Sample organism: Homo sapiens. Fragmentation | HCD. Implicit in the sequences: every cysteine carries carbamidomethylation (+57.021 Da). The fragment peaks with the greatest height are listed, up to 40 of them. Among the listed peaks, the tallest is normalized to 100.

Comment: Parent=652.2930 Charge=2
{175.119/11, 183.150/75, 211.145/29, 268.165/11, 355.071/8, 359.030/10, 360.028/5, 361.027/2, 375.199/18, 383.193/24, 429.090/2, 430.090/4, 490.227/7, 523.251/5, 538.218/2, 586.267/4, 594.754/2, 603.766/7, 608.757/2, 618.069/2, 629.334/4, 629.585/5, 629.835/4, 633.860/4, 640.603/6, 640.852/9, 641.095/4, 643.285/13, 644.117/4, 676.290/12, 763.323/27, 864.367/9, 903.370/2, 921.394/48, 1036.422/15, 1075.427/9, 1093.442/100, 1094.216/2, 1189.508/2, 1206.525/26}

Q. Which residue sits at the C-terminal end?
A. That is arginine (R).

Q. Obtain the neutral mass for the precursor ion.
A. Mass (neutral) 1302.571 Da, computed as (m/z − 1.00728) × 2.

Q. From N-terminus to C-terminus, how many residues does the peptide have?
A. Residues: 13.

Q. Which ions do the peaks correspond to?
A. 175.119 y1 +R; 375.199 y3 +AE; 490.227 y4 +D; 676.290 y6 +GE; 763.323 y7 +S; 864.367 y8 +T; 921.394 y9 +G; 1036.422 y10 +D; 1093.442 y11 +G; 1206.525 y12 +L; 603.766 y12²⁺; 211.145 b2 +PL; 268.165 b3 +G; 383.193 b4 +D; 1075.427 y11-H2O; 538.218 y11-H2O²⁺; 1189.508 y12-NH3; 523.251 b6-H2O; 183.150 a2; 643.285 parent-H2O²⁺

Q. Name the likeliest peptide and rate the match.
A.
- PLGDGTSGEDAER (confident, 99%)

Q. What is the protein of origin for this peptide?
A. Sorting nexin-21 (SNX21, Q969T3), residues 86 to 98.

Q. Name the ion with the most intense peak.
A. The ion at m/z 1093.442 is y11, corresponding to the last 11 residues (GDGTSGEDAER), charge 1+.